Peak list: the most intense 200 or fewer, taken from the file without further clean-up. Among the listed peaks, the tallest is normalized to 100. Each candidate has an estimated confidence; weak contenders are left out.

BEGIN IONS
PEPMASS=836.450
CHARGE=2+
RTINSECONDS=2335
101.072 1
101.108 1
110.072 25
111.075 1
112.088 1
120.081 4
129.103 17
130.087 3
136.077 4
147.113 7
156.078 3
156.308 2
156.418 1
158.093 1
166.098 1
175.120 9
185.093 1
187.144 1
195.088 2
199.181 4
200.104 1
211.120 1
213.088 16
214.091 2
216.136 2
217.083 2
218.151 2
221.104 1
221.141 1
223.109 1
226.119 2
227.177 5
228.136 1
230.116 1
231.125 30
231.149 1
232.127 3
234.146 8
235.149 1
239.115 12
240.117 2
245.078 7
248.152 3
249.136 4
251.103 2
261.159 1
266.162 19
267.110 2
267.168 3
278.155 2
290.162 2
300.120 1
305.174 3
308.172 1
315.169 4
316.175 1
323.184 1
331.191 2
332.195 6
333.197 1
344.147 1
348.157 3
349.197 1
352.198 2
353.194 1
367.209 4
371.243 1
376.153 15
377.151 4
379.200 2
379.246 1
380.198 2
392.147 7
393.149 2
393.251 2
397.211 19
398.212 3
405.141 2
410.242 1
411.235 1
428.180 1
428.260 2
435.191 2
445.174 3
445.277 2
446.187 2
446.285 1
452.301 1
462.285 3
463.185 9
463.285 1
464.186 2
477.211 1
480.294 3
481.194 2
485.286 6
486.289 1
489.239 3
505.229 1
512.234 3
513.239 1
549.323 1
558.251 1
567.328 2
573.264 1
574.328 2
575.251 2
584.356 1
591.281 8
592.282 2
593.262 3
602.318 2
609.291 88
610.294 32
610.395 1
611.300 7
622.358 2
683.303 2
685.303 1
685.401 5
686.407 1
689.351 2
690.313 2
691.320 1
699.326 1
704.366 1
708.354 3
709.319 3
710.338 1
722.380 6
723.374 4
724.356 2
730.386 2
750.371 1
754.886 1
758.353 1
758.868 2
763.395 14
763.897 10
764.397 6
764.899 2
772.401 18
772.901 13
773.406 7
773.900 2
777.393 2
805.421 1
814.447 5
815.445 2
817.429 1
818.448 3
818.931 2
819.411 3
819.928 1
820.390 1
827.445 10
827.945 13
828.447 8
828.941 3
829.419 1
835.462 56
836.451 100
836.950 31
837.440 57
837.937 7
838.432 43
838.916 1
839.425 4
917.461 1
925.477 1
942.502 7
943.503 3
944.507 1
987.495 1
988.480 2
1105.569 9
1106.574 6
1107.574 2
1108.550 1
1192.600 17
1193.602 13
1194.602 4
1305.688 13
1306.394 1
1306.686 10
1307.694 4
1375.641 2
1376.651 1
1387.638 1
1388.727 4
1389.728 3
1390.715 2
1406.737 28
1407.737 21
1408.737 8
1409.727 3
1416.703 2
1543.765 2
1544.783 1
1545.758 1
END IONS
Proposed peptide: KHTLSYQETVGGPVR - high
Share of listed intensity explained: 43%; Backbone bonds with an ion: 13 of 14; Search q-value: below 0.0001; Taxon: Candida albicans; Precursor neutral mass: 1670.885 Da; Residues whose order the peaks leave open: P13-V14
Identified fragments: 175.120 [y1] | 371.243 [y3] | 428.260 [y4] | 485.286 [y5] | 584.356 [y6] | 685.401 [y7] | 814.447 [y8] | 942.502 [y9] | 1105.569 [y10] | 1192.600 [y11] | 1305.688 [y12] | 1406.737 [y13] | 772.401 [y14++] | 266.162 [b2] | 367.209 [b3] | 480.294 [b4] | 567.328 [b5] | 730.386 [b6] | 987.495 [b8] | 158.093 [y1-NH3] | 411.235 [y4-NH3] | 925.477 [y9-NH3] | 1388.727 [y13-H2O] | 763.395 [y14-H2O++] | 248.152 [b2-H2O] | 249.136 [b2-NH3] | 349.197 [b3-H2O] | 462.285 [b4-H2O] | 549.323 [b5-H2O] | 101.108 [a1] | 452.301 [a4] | 827.445 [parent-H2O++] | 836.451 [parent++] | 315.169 [int. TVGG] | 352.198 [int. HTL] | 101.072 [Imm-Q] | 110.072 [Imm-H] | 112.088 [Imm-R-NH3] | 136.077 [Imm-Y] | 111.075 [Imm-H M+1] | 267.168 [b2 M+1] | 316.175 [int. TVGG M+1] | 463.285 [b4-H2O M+1] | 486.289 [y5 M+1] | 686.407 [y7 M+1] | 763.897 [y14-H2O++ M+1] | 764.397 [y14-H2O++ M+2] | 764.899 [y14-H2O++ M+3] | 772.901 [y14++ M+1] | 773.406 [y14++ M+2] | 773.900 [y14++ M+3] | 815.445 [y8 M+1] | 827.945 [parent-H2O++ M+1] | 828.447 [parent-H2O++ M+2] | 836.950 [parent++ M+1] | 943.503 [y9 M+1] | 944.507 [y9 M+2] | 1106.574 [y10 M+1] | 1107.574 [y10 M+2] | 1193.602 [y11 M+1] | 1194.602 [y11 M+2] | 1306.686 [y12 M+1] | 1307.694 [y12 M+2] | 1389.728 [y13-H2O M+1] | 1407.737 [y13 M+1] | 1408.737 [y13 M+2]

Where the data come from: The sample derives from Candida albicans. Conditions of this sample: material: isolated mitochondria; extract: FASP trypsin digest. Cleavage enzyme: trypsin. Fragmentation: HCD; instrument: LTQ Orbitrap Elite.